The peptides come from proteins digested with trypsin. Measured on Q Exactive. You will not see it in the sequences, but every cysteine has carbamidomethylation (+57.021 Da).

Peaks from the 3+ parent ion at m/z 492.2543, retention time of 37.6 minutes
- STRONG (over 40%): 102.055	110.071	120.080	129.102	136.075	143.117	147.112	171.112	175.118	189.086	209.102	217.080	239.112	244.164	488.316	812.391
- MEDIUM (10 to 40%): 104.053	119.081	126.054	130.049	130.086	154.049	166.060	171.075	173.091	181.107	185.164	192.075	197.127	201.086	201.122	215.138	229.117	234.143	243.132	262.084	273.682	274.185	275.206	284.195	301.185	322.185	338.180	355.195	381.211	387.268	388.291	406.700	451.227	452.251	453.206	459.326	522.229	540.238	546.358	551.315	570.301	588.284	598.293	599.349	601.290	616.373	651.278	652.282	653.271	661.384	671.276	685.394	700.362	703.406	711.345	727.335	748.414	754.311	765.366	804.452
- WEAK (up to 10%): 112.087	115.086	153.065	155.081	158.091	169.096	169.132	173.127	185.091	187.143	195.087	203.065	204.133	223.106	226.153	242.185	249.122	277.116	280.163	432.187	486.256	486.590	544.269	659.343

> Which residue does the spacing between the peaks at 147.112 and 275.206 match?
The separation is 128.094, consistent with lysine (K) at residue mass 128.095.

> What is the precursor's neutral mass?
In daltons, 1473.741, from (m/z − 1.00728) × 3.

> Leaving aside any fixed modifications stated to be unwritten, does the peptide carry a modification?
No modification to report.

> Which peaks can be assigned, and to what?
y1: 147.112
y2: 275.206
y3: 388.291
y4: 459.326
y5: 546.358
y5++: 273.682
y6: 661.384
y7: 748.414
b2: 209.102
b3: 322.185
b4: 451.227
b5: 598.293
b6: 727.335
y1-H2O: 129.102
y1-NH3: 130.086
a2: 181.107
a5: 570.301
imm. E: 102.055
imm. H: 110.071
imm. F: 120.080

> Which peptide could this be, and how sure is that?
AHLEFESDSALKK (almost certain)

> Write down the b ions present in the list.
b2, b3, b4, b5 and b6.